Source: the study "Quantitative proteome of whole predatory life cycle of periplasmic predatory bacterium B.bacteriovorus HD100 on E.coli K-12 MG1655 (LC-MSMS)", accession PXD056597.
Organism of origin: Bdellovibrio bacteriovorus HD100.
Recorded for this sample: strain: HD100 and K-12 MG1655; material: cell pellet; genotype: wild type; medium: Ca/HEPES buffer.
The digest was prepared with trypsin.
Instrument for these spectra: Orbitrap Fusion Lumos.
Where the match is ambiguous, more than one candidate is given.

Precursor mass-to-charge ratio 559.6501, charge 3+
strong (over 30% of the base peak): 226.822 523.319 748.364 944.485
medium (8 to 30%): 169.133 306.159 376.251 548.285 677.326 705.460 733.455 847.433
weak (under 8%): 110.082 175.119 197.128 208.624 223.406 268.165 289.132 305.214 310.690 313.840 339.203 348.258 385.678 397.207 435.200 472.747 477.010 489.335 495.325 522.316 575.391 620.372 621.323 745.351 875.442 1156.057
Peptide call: (tmtpro)-AFPLPVAEIEMR
Estimated probability: 0.99
Chemical formula: C71[13C]7H126N16[15N]2O20S
Calculated monoisotopic mass: 1675.9292 Da
Explained intensity: 75%
Bonds covered: 11 of 11
Order not shown by the fragments: none
Interpreted peaks:
mz,ion
169.133,PV-CO internal
175.119,y1
197.128,PV internal
268.165,PVA internal
289.132,y2-NH3
305.214,tag ion
306.159,y2
348.258,a1
376.251,b1
397.207,PVAE internal
435.200,y3
472.747,y8++
495.325,a2
523.319,b2
548.285,y4
620.372,b3
677.326,y5
705.460,a4
733.455,b4
748.364,y6
847.433,y7
944.485,y8